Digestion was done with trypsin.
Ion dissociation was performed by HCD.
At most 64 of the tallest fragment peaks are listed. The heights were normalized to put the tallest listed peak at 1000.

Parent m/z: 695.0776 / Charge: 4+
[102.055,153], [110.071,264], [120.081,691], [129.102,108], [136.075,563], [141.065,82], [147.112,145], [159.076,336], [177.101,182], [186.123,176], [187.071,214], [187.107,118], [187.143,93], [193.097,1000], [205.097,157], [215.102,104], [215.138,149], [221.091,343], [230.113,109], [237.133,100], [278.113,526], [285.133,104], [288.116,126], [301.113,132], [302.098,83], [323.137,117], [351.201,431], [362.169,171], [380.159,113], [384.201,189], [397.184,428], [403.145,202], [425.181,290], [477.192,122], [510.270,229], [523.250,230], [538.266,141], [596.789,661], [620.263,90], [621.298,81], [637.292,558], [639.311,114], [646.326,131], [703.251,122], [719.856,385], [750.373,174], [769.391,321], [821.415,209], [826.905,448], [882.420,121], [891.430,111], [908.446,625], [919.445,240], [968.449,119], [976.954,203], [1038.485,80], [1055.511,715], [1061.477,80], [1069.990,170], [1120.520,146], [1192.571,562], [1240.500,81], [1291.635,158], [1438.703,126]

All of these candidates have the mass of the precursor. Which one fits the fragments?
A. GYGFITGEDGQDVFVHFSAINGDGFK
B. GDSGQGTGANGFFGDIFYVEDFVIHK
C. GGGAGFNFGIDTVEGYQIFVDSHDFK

The peptide is GYGFITGEDGQDVFVHFSAINGDGFK (A). In terms of matched b and y ions, the counts are 26 for A, 2 for B and 1 for C.

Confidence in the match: almost certain
Annotated peaks: 193.097 -> a2, 1055.511 -> y10, 120.081 -> immonium F, 596.789 -> y11 2+, 908.446 -> y9, 136.075 -> immonium Y, 1192.571 -> y11, 637.292 -> y6, 278.113 -> b3, 826.905 -> y15 2+, 351.201 -> y3, 397.184 -> a4, 719.856 -> y13 2+, 221.091 -> b2, 159.076 -> internal-TG, 769.391 -> y14 2+, 425.181 -> b4, 110.071 -> immonium H, 919.445 -> y17 2+, 523.250 -> y5, 510.270 -> a5, 187.071 -> internal-GE, 821.415 -> y8, 976.954 -> y18 2+, 403.145 -> internal-TGED, 384.201 -> internal-FVH, 177.101 -> internal-GF-CO, 750.373 -> y7, 362.169 -> internal-DVF, 1069.990 -> y20 2+, 1291.635 -> y12, 205.097 -> internal-GF, 102.055 -> immonium E, 215.138 -> internal-IT, 1120.520 -> y21 2+, 147.112 -> y1, 538.266 -> b5, 301.113 -> internal-DGQ, 646.326 -> y12 2+, 288.116 -> internal-TGE, 1438.703 -> y13, 882.420 -> y16-NH3 2+, 968.449 -> y18-NH3 2+, 187.107 -> internal-DV-CO, 639.311 -> b6, 129.102 -> y1-H2O, 215.102 -> internal-DV, 285.133 -> internal-HF, 237.133 -> internal-VH, 187.143 -> internal-IT-CO, 620.263 -> y6-NH3, 302.098 -> internal-GED, 141.065 -> internal-TG-H2O, 621.298 -> b6-H2O, 1240.500 -> b12, 1061.477 -> y20-NH3 2+, 1038.485 -> y10-NH3